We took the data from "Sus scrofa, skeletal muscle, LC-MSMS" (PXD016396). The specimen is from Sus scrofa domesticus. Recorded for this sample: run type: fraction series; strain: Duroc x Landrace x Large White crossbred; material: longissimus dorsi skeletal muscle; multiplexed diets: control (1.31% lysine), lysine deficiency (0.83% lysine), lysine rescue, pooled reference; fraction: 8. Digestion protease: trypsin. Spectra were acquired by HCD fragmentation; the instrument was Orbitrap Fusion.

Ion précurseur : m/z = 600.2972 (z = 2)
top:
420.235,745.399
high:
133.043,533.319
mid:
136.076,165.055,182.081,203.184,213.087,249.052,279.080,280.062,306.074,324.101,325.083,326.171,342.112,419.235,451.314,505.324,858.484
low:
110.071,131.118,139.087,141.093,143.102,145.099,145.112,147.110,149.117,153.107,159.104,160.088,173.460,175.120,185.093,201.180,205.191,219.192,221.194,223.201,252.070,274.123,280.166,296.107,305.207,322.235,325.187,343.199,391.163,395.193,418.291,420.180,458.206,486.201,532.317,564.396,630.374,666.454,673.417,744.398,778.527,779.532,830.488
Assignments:
182.08 y1 +Y
342.11 y2 +C(cam)
420.24 b1 +(itraq8)-D
533.32 b2 +I
630.37 b3 +P
745.40 b4 +D
858.48 b5 +L
324.10 y2-H2O
505.32 a2
830.49 a5
185.09 PD-CO internal
213.09 PD internal
274.12 LC(cam) internal
326.17 IPD internal
486.20 PDLC(cam) internal
133.04 Imm-C(cam)
136.08 Imm-Y
Top candidate: (itraq8)-DIPDLC(cam)Y
Certainty: 98%
PTMs: an iTRAQ 8-plex tag on the N-terminus and carbamidomethylation on C6 | Calculated mass: 1198.5847 Da | Mass error: -4.0 ppm | Bonds covered: 6 of 6 | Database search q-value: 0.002 | Peptide ends: one end was not made by the enzyme | Residues the ladder does not order: none